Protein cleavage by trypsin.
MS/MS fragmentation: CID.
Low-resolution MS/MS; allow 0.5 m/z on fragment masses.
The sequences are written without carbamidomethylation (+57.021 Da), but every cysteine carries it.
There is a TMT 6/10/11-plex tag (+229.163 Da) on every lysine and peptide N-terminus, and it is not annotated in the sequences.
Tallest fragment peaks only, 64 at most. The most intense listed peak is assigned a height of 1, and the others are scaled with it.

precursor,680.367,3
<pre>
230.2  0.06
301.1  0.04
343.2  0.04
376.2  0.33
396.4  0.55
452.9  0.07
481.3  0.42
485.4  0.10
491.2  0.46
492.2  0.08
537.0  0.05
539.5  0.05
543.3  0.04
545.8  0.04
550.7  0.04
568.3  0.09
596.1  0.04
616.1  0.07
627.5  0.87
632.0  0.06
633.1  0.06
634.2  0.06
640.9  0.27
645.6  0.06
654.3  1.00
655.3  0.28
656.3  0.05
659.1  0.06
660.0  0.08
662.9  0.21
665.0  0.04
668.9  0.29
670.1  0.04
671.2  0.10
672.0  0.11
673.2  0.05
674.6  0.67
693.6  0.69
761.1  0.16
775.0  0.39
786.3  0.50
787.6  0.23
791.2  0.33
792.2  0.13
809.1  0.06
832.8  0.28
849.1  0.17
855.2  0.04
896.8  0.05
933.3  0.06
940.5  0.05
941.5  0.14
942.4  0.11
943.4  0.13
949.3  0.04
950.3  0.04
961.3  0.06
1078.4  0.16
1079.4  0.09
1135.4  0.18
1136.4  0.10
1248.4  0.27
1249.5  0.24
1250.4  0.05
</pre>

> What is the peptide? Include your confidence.
ISLQDYEGLHYDK 0.99

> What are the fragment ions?
b1+: 343.2
y1+: 376.2
y4++: 396.4
y5++: 452.9
y6++: 481.3
y2+: 491.2
y2+ isotope: 492.2
b3+: 543.3
y7++: 545.8
b8++: 568.3
y8++: 627.5
y3+: 654.3
y3+ isotope: 655.3
b4+: 671.2
p-H2O+++: 674.6
b10++: 693.6
b11++: 775.0
b5+: 786.3
y4+: 791.2
y4+ isotope: 792.2
b12++: 832.8
y12++: 849.1
y6-H2O+: 943.4
b6+: 949.3
y6+: 961.3
b7+: 1078.4
b7+ isotope: 1079.4
b8+: 1135.4
b8+ isotope: 1136.4
b9+: 1248.4
b9+ isotope: 1249.5

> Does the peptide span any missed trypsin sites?
Missed cleavages: none.

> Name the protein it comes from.
Diacylglycerol kinase iota (Dgki, D3YWQ0), residues 726 to 738.

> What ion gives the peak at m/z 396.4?
The annotation at m/z 396.4 is y4++, which stands for the last 4 residues (HYDK), charge 2+.